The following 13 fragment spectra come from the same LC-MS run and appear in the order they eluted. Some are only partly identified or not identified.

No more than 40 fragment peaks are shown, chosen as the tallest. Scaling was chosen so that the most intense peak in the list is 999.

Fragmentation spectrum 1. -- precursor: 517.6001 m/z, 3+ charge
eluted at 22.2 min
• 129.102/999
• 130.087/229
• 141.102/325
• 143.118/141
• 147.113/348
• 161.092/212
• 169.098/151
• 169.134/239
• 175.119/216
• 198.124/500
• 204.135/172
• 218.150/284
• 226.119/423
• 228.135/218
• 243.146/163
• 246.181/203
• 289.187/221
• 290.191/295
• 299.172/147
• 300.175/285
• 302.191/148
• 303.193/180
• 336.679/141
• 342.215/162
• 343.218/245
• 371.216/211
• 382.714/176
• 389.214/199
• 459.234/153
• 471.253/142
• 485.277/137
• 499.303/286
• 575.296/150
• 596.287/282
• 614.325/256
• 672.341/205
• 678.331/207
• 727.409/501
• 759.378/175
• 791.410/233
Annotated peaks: 147.11 y(1)+ +K, 246.18 y(2)+ +V, 575.30 y(12)++, 129.10 y(1)-H2O+, 130.09 y(1)-NH3+, 471.25 y(4)-H2O+
First choice: KLC[Carbamidomethyl]SVAGSTSAQN[Deamidated]VK, possible, 50%; else KLC[Carbamidomethyl]SVAGSTSAQ[Deamidated]NVK, unlikely, 5%
The fragments leave the site open.

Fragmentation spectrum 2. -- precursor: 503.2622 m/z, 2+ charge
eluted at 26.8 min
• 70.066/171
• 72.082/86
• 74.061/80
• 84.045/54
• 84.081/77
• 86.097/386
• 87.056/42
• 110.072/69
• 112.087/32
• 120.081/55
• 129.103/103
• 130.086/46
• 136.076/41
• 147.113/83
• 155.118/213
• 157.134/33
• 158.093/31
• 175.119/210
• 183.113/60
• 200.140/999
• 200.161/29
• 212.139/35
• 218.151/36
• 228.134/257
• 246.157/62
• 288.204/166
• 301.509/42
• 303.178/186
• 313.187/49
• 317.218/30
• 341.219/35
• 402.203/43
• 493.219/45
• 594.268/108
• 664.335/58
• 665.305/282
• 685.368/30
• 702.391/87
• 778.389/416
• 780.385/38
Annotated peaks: 175.12 y(1)+ +R, 246.16 y(2)+ +A, 493.22 y(4)+ +C[Carbamidomethyl]S, 594.27 y(5)+ +T, 665.31 y(6)+ +A, 778.39 y(7)+ +L, 228.13 b(2)+ +[Carbamidomethyl]-GI, 341.22 b(3)+ +L, 158.09 y(1)-NH3+, 87.06 a(1)+, 200.14 a(2)+, 74.06 imm T, 86.10 imm L/I, 112.09 imm R-NH3
First choice: [Carbamidomethyl]-GILATC[Carbamidomethyl]SAR, likely, 65%

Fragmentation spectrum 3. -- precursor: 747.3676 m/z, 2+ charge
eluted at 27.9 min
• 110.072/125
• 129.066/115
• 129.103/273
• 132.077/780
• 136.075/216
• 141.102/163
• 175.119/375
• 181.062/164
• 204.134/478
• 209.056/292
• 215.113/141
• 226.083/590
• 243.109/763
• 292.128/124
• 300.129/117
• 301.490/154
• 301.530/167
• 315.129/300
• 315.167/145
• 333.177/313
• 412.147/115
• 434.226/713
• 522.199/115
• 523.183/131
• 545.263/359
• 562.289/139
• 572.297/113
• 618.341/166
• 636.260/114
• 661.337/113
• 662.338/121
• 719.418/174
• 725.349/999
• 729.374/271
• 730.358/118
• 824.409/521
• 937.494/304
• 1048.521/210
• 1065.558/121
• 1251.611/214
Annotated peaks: 204.13 y(1)+ +K[Carbamidomethyl], 333.18 y(2)+ +E, 434.23 y(3)+ +T, 562.29 y(4)+ +Q, 725.35 y(5)+ +Y, 824.41 y(6)+ +V, 937.49 y(7)+ +L, 1065.56 y(8)+ +Q, 1251.61 y(10)+ +GE, 243.11 b(2)+ +NQ, 300.13 b(3)+ +G, 315.17 y(2)-H2O+, 545.26 y(4)-NH3+, 1048.52 y(8)-NH3+, 226.08 b(2)-NH3+, 412.15 b(4)-NH3+, 215.11 a(2)+, 292.13 internal YQ, 315.13 internal QGE, 136.08 imm Y
First choice: NQGEQLVYQTEK[Carbamidomethyl], possible, 45%; else NQGEQLVYQTE[Carbamidomethyl]K, unlikely, 30%
The fragments leave the site open.

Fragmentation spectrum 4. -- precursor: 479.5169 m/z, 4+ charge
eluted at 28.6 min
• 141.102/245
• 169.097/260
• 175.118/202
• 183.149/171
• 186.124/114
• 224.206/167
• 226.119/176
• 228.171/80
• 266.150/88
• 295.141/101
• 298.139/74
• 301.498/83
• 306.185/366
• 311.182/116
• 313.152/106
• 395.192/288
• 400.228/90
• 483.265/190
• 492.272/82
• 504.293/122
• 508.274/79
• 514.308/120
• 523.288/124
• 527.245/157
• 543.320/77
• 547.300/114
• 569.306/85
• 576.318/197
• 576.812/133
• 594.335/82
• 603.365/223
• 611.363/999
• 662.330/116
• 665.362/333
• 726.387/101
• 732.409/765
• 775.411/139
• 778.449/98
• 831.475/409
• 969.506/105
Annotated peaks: 514.31 y(5)+, 611.36 y(6)+ +P, 306.19 y(6)++, 726.39 y(7)+ +D, 969.51 y(10)+ +GSV, 569.31 y(12)++ +PA, 665.36 b(7)+, 778.45 b(8)+ +L, 186.12 y(2)-H2O+, 594.34 y(6)-NH3+, 226.12 internal PAG, 266.15 internal PPA, 298.14 internal PAE, 311.18 internal PGR, 313.15 internal PAGS, 395.19 internal PPAE, 508.27 internal PPAEL, 527.25 internal PAGSVD
First choice: AAKPPAELPAGSVDPGRPGK, probable, 90%
Bonds covered: 6 of 19; Order not shown by the fragments: A1-E7, P9-A10, G11-V13, G16-K20

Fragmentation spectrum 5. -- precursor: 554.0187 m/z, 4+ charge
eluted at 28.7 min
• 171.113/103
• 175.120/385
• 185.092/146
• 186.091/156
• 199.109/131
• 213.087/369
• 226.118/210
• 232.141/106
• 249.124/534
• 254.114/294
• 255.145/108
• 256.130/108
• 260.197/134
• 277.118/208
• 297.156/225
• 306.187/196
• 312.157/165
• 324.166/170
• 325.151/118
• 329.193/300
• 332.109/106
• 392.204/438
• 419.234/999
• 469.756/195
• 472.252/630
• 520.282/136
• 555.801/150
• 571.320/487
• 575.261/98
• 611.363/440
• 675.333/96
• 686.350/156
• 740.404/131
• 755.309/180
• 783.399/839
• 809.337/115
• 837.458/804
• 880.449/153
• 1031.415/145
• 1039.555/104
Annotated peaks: 175.12 y(1)+ +R, 232.14 y(2)+ +G, 329.19 y(3)+ +P, 611.36 y(6)+ +GPK, 306.19 y(6)++, 740.40 y(7)+ +E, 837.46 y(8)+ +P, 419.23 y(8)++, 469.76 y(9)++ +T, 1039.56 y(10)+ +T, 520.28 y(10)++, 555.80 y(11)++ +A, 277.12 b(2)+ +FE, 1031.42 b(9)+, 249.12 a(2)+, 171.11 internal TP-CO, 199.11 internal TP, 324.17 internal SVH
First choice: FESVHAMNDAATTPEGPKPGR via the M+1 peak, confident, 99%
Bonds covered: 11 of 20; Order not shown by the fragments: F1-E2, S3-D9, G16-K18

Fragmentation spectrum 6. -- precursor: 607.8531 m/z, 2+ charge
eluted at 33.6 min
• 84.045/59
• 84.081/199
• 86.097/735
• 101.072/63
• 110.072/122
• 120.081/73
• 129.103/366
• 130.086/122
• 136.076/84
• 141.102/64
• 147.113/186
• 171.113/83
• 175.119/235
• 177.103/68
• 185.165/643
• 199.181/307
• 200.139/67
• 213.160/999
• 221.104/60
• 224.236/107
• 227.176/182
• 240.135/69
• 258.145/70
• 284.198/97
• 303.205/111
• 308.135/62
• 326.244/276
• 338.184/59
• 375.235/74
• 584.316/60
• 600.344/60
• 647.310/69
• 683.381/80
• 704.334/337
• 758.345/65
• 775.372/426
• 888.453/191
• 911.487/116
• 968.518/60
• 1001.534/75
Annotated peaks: 147.11 y(1)+ +K, 647.31 y(6)+, 704.33 y(7)+ +G, 775.37 y(8)+ +A, 888.45 y(9)+ +I, 1001.53 y(10)+ +L, 213.16 b(2)+ +VL, 326.24 b(3)+ +L, 129.10 y(1)-H2O+, 130.09 y(1)-NH3+, 258.15 y(2)-NH3+, 758.35 y(8)-NH3+, 185.17 a(2)+, 199.18 internal LL-CO, 227.18 internal LL, 84.05 imm Q-NH3, 84.08 imm K-NH3, 86.10 imm L/I, 101.07 imm Q
First choice: VLLIAGSGNNQK via the M+1 peak, confident, 99%
Bonds covered: 6 of 11; Order not shown by the fragments: V1-L2, S7-Q11

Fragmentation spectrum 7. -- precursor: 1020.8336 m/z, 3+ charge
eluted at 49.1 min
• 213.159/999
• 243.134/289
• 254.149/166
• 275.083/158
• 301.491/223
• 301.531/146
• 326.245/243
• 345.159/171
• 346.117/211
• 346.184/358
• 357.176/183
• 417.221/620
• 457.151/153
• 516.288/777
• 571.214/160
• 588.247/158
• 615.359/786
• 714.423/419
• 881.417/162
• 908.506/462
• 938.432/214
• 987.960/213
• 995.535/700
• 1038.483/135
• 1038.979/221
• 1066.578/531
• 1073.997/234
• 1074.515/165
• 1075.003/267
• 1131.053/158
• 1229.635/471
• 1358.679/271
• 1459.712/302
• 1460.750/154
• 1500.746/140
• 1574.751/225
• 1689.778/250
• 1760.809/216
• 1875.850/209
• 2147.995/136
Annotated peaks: 346.18 y(3)+ +GNR, 417.22 y(4)+ +A, 516.29 y(5)+ +V, 615.36 y(6)+ +V, 714.42 y(7)+ +V, 908.51 y(9)+ +GH, 995.54 y(10)+ +S, 1066.58 y(11)+ +A, 1229.64 y(12)+ +Y, 1358.68 y(13)+ +E, 1459.71 y(14)+ +T, 1574.75 y(15)+ +D, 1689.78 y(16)+ +D, 1760.81 y(17)+ +A, 1875.85 y(18)+ +D, 938.43 y(18)++, 987.96 y(19)++ +V, 1038.48 y(20)++ +T, 1074.00 y(21)++ +A, 213.16 b(2)+ +IV, 326.25 b(3)+ +I, 243.13 internal IE, 275.08 internal NC[Carbamidomethyl], 345.16 internal C[Carbamidomethyl]AI, 346.12 internal NC[Carbamidomethyl]A, 357.18 internal IEN, 1038.98 y(20)++ 13C
First choice: IVIENC[Carbamidomethyl]AIATVDADDTEYASGHVVVAGNR via the M+1 peak, confident, 98%
Bonds covered: 20 of 28; Order not shown by the fragments: I1-V2, E4-I8, G21-H22, G27-R29

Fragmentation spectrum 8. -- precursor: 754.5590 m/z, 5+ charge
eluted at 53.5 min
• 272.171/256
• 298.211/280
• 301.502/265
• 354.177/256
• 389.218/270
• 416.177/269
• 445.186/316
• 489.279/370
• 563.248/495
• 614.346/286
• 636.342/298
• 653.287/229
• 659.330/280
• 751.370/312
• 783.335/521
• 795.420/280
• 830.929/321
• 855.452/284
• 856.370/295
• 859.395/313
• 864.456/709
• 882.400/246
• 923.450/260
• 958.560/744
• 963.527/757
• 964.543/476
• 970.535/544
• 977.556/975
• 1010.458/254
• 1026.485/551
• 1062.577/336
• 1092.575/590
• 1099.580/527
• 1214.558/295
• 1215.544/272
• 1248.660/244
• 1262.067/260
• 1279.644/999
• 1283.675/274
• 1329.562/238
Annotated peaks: 659.33 y(6)+, 1026.49 y(9)+ +GYF, 856.37 b(8)+, 923.45 y(16)-H2O++, 653.29 b(6)-NH3+
First choice: VDLNNNADFTDDTLMKPYKN[Deamidated]GFQVGYFGKDDPK via the M+1 peak, possible, 55%

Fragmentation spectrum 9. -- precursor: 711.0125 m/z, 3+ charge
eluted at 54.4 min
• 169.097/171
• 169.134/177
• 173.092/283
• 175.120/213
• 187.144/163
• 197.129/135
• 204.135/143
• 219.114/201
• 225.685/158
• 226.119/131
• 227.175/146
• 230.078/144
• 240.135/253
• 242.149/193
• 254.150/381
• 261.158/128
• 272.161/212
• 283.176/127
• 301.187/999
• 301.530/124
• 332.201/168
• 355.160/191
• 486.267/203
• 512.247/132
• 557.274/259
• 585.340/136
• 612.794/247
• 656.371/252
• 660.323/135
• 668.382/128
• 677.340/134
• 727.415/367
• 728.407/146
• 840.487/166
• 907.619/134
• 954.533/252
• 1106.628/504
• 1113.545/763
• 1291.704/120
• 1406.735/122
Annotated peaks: 175.12 y(1)+ +R, 660.32 y(5)+, 1113.55 y(10)+, 557.27 y(10)++, 230.08 b(3)+ +GGD, 612.79 y(11)-NH3++
First choice: GGDDTLFALQPGAVEFGSH[Carbamidomethyl]R, unlikely, 35%

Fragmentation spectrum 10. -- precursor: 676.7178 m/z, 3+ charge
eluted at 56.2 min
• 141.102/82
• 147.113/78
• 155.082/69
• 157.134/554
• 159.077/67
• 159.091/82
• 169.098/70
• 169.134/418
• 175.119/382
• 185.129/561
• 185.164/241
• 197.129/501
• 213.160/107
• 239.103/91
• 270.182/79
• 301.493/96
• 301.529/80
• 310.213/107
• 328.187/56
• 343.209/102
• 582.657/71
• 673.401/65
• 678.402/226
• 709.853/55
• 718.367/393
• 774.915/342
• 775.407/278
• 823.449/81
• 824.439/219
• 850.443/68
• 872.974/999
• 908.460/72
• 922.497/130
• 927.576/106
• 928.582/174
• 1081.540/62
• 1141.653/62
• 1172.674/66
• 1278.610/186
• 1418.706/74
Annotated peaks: -
First choice: none found

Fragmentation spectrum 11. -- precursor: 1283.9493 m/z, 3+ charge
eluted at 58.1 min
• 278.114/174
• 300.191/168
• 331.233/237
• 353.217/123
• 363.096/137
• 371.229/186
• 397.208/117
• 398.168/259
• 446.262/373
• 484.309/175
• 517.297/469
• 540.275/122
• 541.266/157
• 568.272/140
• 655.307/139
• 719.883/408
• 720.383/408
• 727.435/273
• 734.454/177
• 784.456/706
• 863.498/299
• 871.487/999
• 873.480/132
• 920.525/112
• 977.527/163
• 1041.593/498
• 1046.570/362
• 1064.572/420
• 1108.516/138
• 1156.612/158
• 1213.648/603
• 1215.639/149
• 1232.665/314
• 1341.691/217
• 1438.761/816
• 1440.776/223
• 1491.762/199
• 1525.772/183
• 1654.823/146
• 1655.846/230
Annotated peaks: 331.23 y(3)+ +IAK, 446.26 y(4)+ +D, 517.30 y(5)+ +A, 727.44 y(7)+ +PI, 784.46 y(8)+ +G, 871.49 y(9)+ +S, 1041.59 y(11)+ +GI, 1156.61 y(12)+ +D, 1213.65 y(13)+ +G, 1341.69 y(15)+ +GA, 1438.76 y(16)+ +P, 719.88 y(16)++, 1525.77 y(17)+ +S, 300.19 b(3)+ +SIV, 371.23 b(4)+ +A, 484.31 b(5)+ +L, 734.45 b(7)+ +IH, 863.50 b(8)+ +E, 920.53 b(9)+ +G, 977.53 b(10)+ +G, 1064.57 b(11)+ +S, 1232.67 b(13)+ +PA, 1491.76 b(16)+ +STA, 1654.82 b(17)+ +Y, 353.22 b(4)-H2O+, 1046.57 b(11)-H2O+, 278.11 internal YN, 363.10 internal C[Carbamidomethyl]DS, 397.21 internal PIAD, 398.17 internal PGAGD, 720.38 y(16)++ 13C
First choice: SIVALIHEGGSPASTAYNYDC[Carbamidomethyl]DSPGAGDGISGPIADIAK via the M+3 peak, confident, 98%
Bonds covered: 23 of 38; Order not shown by the fragments: S1-V3, I6-H7, P12-A13, S14-A16, N18-D22, G25-A26, G29-I30, P33-I34, I37-K39

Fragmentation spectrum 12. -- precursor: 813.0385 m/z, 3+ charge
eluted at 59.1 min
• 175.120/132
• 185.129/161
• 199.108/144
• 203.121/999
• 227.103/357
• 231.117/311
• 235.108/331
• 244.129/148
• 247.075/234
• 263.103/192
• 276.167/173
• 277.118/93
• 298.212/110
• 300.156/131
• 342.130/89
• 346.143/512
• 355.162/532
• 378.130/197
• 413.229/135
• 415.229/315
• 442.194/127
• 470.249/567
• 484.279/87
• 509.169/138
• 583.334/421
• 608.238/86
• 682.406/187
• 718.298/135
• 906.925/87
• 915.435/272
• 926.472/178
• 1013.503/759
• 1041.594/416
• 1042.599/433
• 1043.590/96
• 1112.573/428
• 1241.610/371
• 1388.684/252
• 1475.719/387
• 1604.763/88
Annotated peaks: 175.12 y(1)+ +R, 276.17 y(2)+ +T, 413.23 y(3)+ +H, 470.25 y(4)+ +G, 583.33 y(5)+ +L, 682.41 y(6)+ +V, 926.47 y(8)+ +DE, 1013.50 y(9)+ +S, 1112.57 y(10)+ +V, 1241.61 y(11)+ +E, 1388.68 y(12)+ +F, 1475.72 y(13)+ +S, 915.44 y(16)++ +PEQ, 346.14 b(3)+ +[Acetyl]-VM[Oxidation]G, 608.24 b(5)+ +FD, 906.93 y(16)-NH3++, 199.11 internal PE-CO, 227.10 internal PE, 235.11 internal SF, 263.10 internal FD, 277.12 internal FE, 342.13 internal DPE, 355.16 internal PEQ, 442.19 internal PEQS
First choice: [Acetyl]-VM[Oxidation]GFDPEQSFEVSDEVLGHTR, probable, 90%
Bonds covered: 14 of 20; Order not shown by the fragments: V1-G3, F4-D5, P6-Q8, D14-E15

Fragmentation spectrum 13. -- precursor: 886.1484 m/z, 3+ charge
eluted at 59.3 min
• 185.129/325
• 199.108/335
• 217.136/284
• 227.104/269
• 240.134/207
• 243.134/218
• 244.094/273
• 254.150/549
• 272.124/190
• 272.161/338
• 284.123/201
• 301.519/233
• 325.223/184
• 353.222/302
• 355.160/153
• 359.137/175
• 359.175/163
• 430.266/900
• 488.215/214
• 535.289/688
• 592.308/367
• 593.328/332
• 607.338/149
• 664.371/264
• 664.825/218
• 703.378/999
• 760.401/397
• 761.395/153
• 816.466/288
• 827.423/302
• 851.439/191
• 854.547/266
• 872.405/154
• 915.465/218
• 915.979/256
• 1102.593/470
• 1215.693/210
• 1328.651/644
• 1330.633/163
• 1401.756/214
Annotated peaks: 535.29 y(5)+, 703.38 y(7)+ +PA, 816.47 y(8)+ +L, 1215.69 y(11)+ +ITK[Carbamidomethyl], 1401.76 y(13)+ +GE, 851.44 y(17)++, 915.47 y(19)++ +GA, 185.13 b(2)+ +LA, 272.16 b(3)+ +S, 664.37 y(12)-NH3++, 254.15 b(3)-H2O+, 353.22 b(4)-H2O+, 244.09 internal GGE
First choice: LASVLETLGAGGGEGEITK[Carbamidomethyl]LPAPSGFK, unlikely, 35%

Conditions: The sample comes from Streptomyces peucetius subsp. caesius. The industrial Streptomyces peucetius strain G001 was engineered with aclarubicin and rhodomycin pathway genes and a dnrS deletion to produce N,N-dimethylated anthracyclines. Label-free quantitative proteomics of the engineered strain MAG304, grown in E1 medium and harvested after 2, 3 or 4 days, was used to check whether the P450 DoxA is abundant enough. Peptides were generated by digestion with trypsin. Instrument: Q Exactive HF (fragmentation by HCD).